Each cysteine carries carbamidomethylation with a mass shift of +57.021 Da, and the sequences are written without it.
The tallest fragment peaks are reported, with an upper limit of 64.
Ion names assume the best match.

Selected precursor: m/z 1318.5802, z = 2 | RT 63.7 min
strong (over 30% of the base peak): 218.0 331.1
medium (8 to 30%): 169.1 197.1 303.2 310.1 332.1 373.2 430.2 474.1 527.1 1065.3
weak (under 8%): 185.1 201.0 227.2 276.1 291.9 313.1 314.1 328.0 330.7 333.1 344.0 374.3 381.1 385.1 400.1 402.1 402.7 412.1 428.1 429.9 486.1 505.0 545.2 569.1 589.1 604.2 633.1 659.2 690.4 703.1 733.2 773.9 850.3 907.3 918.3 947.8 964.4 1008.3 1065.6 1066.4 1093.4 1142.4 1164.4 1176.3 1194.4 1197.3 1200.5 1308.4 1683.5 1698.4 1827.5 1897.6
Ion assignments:
276.1 → y2 +EK
373.2 → y3 +P
474.1 → y4 +T
589.1 → y5 +D
690.4 → y6 +T
850.3 → y7 +C
907.3 → y8 +G
1008.3 → y9 +T
1065.3 → y10 +G
1194.4 → y11 +E
1308.4 → y12 +N
1897.6 → y17
218.0 → b2 +CG
331.1 → b3 +L
430.2 → b4 +V
527.1 → b5 +P
1176.3 → y11-H2O
313.1 → b3-H2O
412.1 → b4-H2O
303.2 → a3
402.1 → a4
374.3 → y3 13C
Sequences that fit:
#1 CGLVPVLAEN(-nh3)YENEGTGCTDTPEK (low)
#2 CGLVPVLAENYEN(-nh3)EGTGCTDTPEK (very low)
Precursor neutral mass: 2635.146 Da

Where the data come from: Proteins were cut into peptides with trypsin. These are HCD spectra. Fragments were measured at unit resolution, so match them within 0.5 m/z.